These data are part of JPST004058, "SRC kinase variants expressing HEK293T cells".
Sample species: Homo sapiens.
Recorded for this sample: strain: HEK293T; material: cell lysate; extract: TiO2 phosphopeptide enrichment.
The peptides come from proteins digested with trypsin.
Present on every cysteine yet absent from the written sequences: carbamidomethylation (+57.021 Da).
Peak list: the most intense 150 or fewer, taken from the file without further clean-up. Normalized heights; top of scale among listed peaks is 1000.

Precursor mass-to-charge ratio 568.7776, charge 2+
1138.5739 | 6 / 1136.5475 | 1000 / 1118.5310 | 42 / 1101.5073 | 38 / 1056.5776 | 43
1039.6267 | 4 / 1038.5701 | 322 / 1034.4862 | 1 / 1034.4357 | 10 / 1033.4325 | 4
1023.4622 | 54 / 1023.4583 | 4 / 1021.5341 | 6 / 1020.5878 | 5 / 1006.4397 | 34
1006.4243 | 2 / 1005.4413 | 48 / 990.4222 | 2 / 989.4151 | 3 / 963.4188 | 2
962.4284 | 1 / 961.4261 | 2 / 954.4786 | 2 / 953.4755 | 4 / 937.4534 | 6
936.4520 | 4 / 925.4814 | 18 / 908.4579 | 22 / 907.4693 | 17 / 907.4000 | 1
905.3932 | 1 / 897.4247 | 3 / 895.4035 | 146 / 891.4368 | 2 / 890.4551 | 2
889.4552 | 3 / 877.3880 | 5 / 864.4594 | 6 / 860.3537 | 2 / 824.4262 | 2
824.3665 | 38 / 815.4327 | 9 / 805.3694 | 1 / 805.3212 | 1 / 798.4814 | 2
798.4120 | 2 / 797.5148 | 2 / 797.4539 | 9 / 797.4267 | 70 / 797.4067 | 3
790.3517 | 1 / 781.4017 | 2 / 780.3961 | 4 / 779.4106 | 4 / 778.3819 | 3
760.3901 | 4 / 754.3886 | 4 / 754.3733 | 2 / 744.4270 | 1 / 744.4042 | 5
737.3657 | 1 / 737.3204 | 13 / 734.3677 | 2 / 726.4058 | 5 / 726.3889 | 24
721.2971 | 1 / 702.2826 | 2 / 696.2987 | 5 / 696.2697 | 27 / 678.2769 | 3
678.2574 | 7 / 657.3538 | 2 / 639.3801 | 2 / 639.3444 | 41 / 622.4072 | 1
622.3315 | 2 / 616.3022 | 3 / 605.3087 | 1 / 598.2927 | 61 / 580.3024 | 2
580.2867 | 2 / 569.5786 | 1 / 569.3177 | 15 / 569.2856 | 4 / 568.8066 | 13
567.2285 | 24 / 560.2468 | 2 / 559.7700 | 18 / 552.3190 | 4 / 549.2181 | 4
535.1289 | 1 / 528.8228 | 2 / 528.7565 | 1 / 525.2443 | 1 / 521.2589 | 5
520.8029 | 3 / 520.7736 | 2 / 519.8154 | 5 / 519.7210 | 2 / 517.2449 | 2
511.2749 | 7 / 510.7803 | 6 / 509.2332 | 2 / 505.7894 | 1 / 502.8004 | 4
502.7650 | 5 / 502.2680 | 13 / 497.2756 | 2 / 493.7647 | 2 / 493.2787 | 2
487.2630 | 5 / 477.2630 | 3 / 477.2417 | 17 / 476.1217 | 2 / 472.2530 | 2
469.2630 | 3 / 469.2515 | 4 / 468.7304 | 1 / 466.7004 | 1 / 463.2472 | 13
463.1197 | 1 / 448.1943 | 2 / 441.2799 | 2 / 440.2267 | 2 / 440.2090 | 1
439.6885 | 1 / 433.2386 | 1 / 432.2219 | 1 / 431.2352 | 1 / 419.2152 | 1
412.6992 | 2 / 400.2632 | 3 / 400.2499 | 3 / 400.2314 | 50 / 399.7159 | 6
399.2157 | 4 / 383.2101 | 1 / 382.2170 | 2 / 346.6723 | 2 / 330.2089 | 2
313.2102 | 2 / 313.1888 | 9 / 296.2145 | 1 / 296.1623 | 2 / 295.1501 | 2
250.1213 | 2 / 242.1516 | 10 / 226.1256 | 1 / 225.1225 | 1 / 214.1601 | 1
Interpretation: LQAKES(+79.97)PQR - confident, 99%
Chemical formula: C44H78N15O18P
Calculated monoisotopic mass: 1135.5387 Da
Mass error: +1.7 ppm
Explained intensity: 63%
Taxon: Homo sapiens
Precursor neutral mass: 1135.541 Da
Marked peaks: b2-NH3+ at 225.1225, b2+ at 242.1516, b3-NH3+ at 296.1623, b3+ at 313.1888, y3-H2O+ at 382.2170, y7-H3PO4++ at 399.2157, y3+ at 400.2314, y7-NH3++ at 439.6885, b4+ at 441.2799, y8-H3PO4++ at 463.2472, y4-H3PO4+ at 469.2515, y4-H2O+ at 549.2181, b5-H2O+ at 552.3190, precursor-H2O++ at 559.7700, y5-H3PO4+ at 598.2927, b6-H3PO4+ at 639.3444, y5-H2O+ at 678.2574, y5+ at 696.2697, y6-H3PO4+ at 726.3889, b6+ at 737.3204, y7-H3PO4+ at 797.4267, y6+ at 824.3665, b8-H3PO4+ at 864.4594, y7-H2O+ at 877.3880, y7+ at 895.4035, y8-H3PO4+ at 925.4814, y8+ at 1023.4622, precursor+ at 1136.5475